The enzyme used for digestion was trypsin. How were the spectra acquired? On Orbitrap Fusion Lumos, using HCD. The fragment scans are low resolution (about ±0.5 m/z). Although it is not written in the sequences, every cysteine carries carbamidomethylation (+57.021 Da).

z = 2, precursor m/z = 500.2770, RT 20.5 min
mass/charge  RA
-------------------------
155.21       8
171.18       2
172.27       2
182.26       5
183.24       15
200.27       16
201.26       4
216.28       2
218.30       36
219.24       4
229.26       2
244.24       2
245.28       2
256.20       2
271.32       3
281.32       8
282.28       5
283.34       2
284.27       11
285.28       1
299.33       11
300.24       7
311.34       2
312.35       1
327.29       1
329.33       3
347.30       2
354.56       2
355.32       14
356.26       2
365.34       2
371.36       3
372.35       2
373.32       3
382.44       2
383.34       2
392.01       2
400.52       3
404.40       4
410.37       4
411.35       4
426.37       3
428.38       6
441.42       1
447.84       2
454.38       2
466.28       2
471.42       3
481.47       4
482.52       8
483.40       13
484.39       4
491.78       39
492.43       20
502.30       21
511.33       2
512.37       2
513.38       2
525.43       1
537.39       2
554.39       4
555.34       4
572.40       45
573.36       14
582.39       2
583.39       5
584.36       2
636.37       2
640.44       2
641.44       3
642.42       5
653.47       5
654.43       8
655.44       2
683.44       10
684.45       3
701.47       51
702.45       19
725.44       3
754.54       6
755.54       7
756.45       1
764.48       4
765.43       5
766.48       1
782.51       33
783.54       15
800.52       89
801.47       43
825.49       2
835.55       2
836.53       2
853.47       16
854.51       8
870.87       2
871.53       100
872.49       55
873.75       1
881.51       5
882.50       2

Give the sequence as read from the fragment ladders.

The precursor at m/z 500.2770, charge 2+, has a neutral mass of 998.539 Da.

In the y series, reading runs from the C-terminus and begins at water plus a proton (19.018):
y2 218.30: +199.28 = a gap that may be A + K/Q (this step gives no order)
y3 347.30: +129.00 = E
y4 404.40: +57.10 = G
y6 572.40: +168.00 = a gap that may be A + P (this step gives no order)
y7 701.47: +129.07 = E
y8 800.52: +99.05 = V
y9 871.53: +71.01 = A
How far from the last y ion to MH+? 128.02 = K/Q

b fragments, read from the N-terminus, starting with one proton (1.007):
b2 200.27: +199.26 = a gap that may be A + K/Q (this step gives no order)
b3 299.33: +99.06 = V
b4 428.38: +129.05 = E
b? 653.47: +225.09 = a gap that may be K/Q + P (this step gives no order)
b? 782.51: +129.04 = E
b? 853.47: +70.96 = A
From the last b ion to the whole peptide (MH+, less water): 128.07 = K/Q

Reading, N- to C-terminus: (K/Q)AVE(168.00 Da)GEA(K/Q) (unresolved stretches are given as masses).

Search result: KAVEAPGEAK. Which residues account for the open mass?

168.00 Da is AP, whose residues add up to 168.090.
The whole peptide comes to 998.540 Da, against 998.539 measured.

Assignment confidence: 99%
Fragment ions: b2-H2O = 182.26, b2-NH3 = 183.24, b2 = 200.27, y2 = 218.30, a3 = 271.32, b3-H2O = 281.32, b3 = 299.33, y3-H2O = 329.33, y3 = 347.30, y4 = 404.40, b4-H2O = 410.37, b4 = 428.38, a5 = 471.42, b5-H2O = 481.47, y5-H2O = 483.40, y6-H2O = 554.39, y6 = 572.40, y6 iso1 = 573.36, b7 = 653.47, y7-H2O = 683.44, y7 = 701.47, y7 iso1 = 702.45, a8 = 754.54, b8-H2O = 764.48, b8-NH3 = 765.43, b8-NH3 iso1 = 766.48, b8 = 782.51, b8 iso1 = 783.54, y8 = 800.52, y8 iso1 = 801.47, b9-H2O = 835.55, b9-NH3 = 836.53, b9 = 853.47, y9 = 871.53, y9 iso1 = 872.49